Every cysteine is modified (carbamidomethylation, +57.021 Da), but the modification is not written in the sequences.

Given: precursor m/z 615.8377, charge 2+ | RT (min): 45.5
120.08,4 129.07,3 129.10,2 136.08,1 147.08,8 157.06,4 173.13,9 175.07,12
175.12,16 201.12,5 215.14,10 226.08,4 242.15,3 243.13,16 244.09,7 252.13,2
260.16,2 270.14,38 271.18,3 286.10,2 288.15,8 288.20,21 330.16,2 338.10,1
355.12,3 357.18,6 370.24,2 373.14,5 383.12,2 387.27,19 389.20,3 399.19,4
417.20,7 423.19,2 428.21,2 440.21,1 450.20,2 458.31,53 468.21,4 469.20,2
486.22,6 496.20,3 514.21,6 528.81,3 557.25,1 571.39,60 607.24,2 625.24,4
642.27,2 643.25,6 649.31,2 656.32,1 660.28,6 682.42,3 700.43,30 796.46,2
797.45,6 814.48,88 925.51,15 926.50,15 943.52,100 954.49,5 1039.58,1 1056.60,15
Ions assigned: y1+ +R (175.12); y2+ +L (288.20); y3+ +V (387.27); y4+ +A (458.31); y5+ +I (571.39); y6+ +E (700.43); y7+ +N (814.48); y8+ +E (943.52); y9+ +I (1056.60); y9++ (528.81); b2+ +SS (175.07); b3+ +I (288.15); b4+ +E (417.20); b6+ +NE (660.28); y2-NH3+ (271.18); y3-NH3+ (370.24); y6-H2O+ (682.42); y7-H2O+ (796.46); y7-NH3+ (797.45); y8-H2O+ (925.51); y8-NH3+ (926.50); y9-NH3+ (1039.58); b2-H2O+ (157.06); b3-H2O+ (270.14); b4-H2O+ (399.19); b5-NH3+ (514.21); b6-H2O+ (642.27); b6-NH3+ (643.25); a2+ (147.08); a3+ (260.16); a4+ (389.20); int. SI-CO (173.13); int. SI (201.12); int. IE-CO (215.14); int. EN-H2O (226.08); int. IE (243.13); int. EN (244.09); int. SIE (330.16); int. ENE-H2O (355.12); int. IEN (357.18); int. ENE (373.14); int. NEIA (428.21); int. IENE (486.22)
Peptide: SSIENEIAVLR
Confidence: 0.99
Could also be: none
Modifications: none; Formula: C52H91N15O19; Monoisotopic mass: 1229.6616 Da; Protein: Calcium/calmodulin-dependent protein kinase type 1D (CAMK1D, Q8IU85); Residues: 64-74; Neutral mass: 1229.661 Da

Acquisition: This sample is of Homo sapiens origin. These are HCD spectra.